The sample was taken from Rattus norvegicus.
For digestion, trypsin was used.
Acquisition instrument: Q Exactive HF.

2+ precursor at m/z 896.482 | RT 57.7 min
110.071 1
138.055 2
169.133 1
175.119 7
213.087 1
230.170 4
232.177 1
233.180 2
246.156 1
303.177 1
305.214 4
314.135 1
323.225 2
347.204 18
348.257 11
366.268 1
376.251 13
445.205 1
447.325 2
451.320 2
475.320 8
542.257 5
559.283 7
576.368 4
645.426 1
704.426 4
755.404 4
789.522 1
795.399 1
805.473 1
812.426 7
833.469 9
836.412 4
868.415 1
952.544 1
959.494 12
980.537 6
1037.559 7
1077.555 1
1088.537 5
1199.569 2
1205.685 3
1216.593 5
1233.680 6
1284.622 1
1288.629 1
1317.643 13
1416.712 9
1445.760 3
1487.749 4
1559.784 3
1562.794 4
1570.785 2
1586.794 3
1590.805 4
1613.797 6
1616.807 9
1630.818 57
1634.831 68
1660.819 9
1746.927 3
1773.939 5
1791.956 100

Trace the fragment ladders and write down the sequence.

The precursor has m/z 896.482 and charge 2+, which gives a neutral mass of 1790.949 Da.

Start at 19.018 (water plus a proton) and follow the y series from the C-terminus:
y1 175.119: +156.101 = R
y2 246.156: +71.037 = A
y3 347.204: +101.048 = T
y5 559.283: +212.079 = possibly D + P
y7 755.404: +196.121 = possibly P + V
y8 812.426: +57.022 = G
y9 959.494: +147.068 = F
y10 1088.537: +129.043 = E
y11 1216.593: +128.056 = Q
y12 1317.643: +101.050 = T
y13 1416.712: +99.069 = V
From the final y ion to the full peptide (MH+): 375.24 = A with the terminal +304.21

b series | from N-terminus | start H+ (1.007):
b1 376.251: +375.244 = A with the terminal +304.21
b2 475.320: +99.069 = V
b3 576.368: +101.048 = T
b4 704.426: +128.058 = Q
b5 833.469: +129.043 = E
b6 980.537: +147.068 = F
b7 1037.559: +57.022 = G
b9 1233.680: +196.121 = possibly P + V
b11 1445.760: +212.080 = possibly D + P
(MH+ - H2O) less the final b ion: 328.19 = a gap, left open

These singly charged ions give only part of the sequence: [TMTpro]-AVTQEFG<196.121><212.080>TAR.

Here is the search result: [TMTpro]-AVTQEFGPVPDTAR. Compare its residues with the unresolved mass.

196.121 Da is PV, whose residues add up to 196.121.
212.080 Da is PD, whose residues add up to 212.080.
The peptide's calculated mass is 1790.949 Da.

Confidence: 99%
Ion assignments: y1 (175.119); y2 (246.156); tag ion (305.214); internal-PDT (314.135); y3 (347.204); a1 (348.257); b1 (376.251); y4-NH3 (445.205); a2 (447.325); b2 (475.320); y5-NH3 (542.257); y5 (559.283); b3 (576.368); b4 (704.426); y7 (755.404); y8-NH3 (795.399); a5 (805.473); y8 (812.426); b5 (833.469); a6 (952.544); y9 (959.494); b6 (980.537); b7 (1037.559); y10 (1088.537); y11-NH3 (1199.569); a9 (1205.685); y11 (1216.593); b9 (1233.680); y12 (1317.643); y13 (1416.712); b11 (1445.760); parent (1791.956)